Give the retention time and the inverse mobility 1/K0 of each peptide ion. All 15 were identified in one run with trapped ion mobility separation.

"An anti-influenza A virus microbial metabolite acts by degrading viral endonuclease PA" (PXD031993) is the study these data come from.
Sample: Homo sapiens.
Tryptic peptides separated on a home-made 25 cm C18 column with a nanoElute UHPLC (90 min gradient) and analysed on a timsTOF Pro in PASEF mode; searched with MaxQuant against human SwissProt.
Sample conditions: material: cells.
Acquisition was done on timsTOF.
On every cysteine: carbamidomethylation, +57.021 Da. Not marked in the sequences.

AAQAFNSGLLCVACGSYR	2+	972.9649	59.8	1.166
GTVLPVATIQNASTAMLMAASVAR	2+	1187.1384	89.1	1.272
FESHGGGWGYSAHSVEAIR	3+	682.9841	33.3	0.952
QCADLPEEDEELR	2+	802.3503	31.2	1.027
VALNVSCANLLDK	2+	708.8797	44.2	1.012
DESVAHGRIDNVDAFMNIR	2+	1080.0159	51.0	1.212
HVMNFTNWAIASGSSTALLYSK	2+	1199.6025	73.3	1.307
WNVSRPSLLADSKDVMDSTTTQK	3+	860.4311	49.2	1.007
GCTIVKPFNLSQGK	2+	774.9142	37.3	1.072
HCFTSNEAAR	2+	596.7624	7.5	0.918
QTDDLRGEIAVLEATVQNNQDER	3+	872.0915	73.6	0.970
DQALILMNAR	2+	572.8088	48.8	0.927
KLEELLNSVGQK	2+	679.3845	37.1	1.001
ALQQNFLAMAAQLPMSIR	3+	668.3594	87.1	0.966
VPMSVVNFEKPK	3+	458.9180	38.8	0.783